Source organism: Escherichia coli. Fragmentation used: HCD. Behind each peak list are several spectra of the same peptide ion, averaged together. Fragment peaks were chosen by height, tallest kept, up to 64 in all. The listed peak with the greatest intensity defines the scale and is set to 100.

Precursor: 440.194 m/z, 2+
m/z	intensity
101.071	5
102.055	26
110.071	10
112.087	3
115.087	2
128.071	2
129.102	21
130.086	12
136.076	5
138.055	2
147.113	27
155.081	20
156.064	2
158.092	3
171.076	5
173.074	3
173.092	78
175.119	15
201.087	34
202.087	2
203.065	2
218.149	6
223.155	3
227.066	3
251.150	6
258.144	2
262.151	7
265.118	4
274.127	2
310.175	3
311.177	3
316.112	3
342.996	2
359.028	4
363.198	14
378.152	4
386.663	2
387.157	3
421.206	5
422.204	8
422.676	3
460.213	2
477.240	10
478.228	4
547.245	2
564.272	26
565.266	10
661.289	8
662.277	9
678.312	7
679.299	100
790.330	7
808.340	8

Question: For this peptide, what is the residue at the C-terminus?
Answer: Arginine [R].

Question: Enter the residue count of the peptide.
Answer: 8 residues long.

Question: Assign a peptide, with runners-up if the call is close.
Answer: AEN(deam)SNTSR (0.98)

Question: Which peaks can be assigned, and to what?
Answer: 102.055 immonium E, 112.087 immonium R-NH3, 158.092 y1-NH3, 173.092 a2, 175.119 y1, 201.087 b2, 202.087 b2 iso1, 203.065 N(deam)S internal, 262.151 y2, 274.127 y5-NH3++, 316.112 b3, 363.198 y3, 460.213 y4-NH3, 477.240 y4, 547.245 y5-NH3, 564.272 y5, 565.266 y5 iso1, 661.289 y6-H2O, 662.277 y6-NH3, 679.299 y6, 790.330 y7-H2O, 808.340 y7

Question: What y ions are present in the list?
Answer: y1, y2, y3, y4, y5, y6 and y7.

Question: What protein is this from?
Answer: Asparagine--tRNA ligase (asnS, P0A8M0), residues 235 to 242.